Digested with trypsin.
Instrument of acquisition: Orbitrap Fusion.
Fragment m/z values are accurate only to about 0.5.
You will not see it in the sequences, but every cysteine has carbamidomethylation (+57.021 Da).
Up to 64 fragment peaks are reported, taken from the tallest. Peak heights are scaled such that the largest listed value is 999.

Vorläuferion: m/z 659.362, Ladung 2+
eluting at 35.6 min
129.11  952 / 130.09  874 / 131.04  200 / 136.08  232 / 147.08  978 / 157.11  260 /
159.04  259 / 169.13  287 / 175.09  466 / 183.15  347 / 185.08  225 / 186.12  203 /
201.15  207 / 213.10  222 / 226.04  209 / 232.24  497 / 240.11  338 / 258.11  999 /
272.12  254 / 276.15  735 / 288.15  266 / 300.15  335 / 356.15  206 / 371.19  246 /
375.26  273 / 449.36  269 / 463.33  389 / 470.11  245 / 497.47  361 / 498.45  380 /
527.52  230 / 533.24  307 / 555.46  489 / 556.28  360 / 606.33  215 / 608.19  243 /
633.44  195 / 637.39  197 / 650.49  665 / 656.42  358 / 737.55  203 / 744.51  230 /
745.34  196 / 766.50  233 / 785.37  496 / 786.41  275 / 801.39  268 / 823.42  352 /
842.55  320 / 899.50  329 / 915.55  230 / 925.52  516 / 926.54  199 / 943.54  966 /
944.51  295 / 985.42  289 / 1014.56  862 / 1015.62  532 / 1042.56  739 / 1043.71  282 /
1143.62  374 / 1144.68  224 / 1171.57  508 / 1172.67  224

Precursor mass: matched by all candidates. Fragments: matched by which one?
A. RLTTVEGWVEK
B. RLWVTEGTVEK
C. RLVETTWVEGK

B

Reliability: secure, 99%
Explained peaks: 129.11: a1 or y1-H2O; 147.08: y1; 159.04: imm W; 276.15: y2; 375.26: y3; 533.24: y5; 555.46: b4; 650.49: parent-H2O(2+); 656.42: b5; 785.37: b6; 786.41: b6 iso1; 842.55: b7; 915.55: a8; 925.52: b8-H2O; 926.54: b8-H2O iso1; 943.54: b8; 944.51: b8 iso1; 1042.56: b9; 1043.71: b9 iso1; 1171.57: b10; 1172.67: b10 iso1